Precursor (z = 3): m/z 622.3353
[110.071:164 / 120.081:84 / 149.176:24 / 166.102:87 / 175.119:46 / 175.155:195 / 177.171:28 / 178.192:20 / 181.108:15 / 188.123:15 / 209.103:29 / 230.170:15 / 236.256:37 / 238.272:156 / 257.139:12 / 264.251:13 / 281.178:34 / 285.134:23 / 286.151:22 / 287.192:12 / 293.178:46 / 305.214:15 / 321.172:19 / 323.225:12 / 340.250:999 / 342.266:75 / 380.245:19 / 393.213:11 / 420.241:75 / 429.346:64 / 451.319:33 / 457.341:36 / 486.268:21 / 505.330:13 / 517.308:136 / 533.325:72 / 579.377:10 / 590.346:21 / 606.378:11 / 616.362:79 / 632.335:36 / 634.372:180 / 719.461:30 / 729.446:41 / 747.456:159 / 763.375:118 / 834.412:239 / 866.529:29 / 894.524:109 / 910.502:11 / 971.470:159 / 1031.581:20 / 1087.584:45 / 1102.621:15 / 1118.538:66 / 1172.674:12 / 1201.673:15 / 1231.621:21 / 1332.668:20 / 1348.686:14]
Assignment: (+304.21)-DITLFHAMDTLQR (99%)
Modifications: a TMTpro tag on the N-terminus
Share of listed intensity explained: 50%
From protein: Metastasis-associated protein MTA2 (Mta2, Q9R190)
Order taken from the database: T10-Q12
Explained peaks:
* 175.12 = y1
* 517.31 = y4
* 632.34 = y5
* 763.38 = y6
* 834.41 = y7
* 971.47 = y8
* 1118.54 = y9
* 1231.62 = y10
* 1332.67 = y11
* 420.24 = b1
* 533.33 = b2
* 634.37 = b3
* 747.46 = b4
* 894.52 = b5
* 1031.58 = b6
* 1102.62 = b7
* 1348.69 = b9
* 286.15 = y2-NH3
* 616.36 = b3-H2O
* 729.45 = b4-H2O
* 505.33 = a2
* 606.38 = a3
* 719.46 = a4
* 866.53 = a5
* 181.11 = int HA-CO
* 209.10 = int HA
* 257.14 = int FH-CO
* 285.13 = int FH
* 110.07 = H immonium
* 120.08 = F immonium
* 305.21 = cleaved tag

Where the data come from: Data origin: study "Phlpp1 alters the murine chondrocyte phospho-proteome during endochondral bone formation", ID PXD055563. The sample derives from Mus musculus. Sample details: material: chondrocytes; extract: total protein (unenriched); fraction: 09. Digestion protease: trypsin. The spectra were recorded on Orbitrap Fusion Lumos.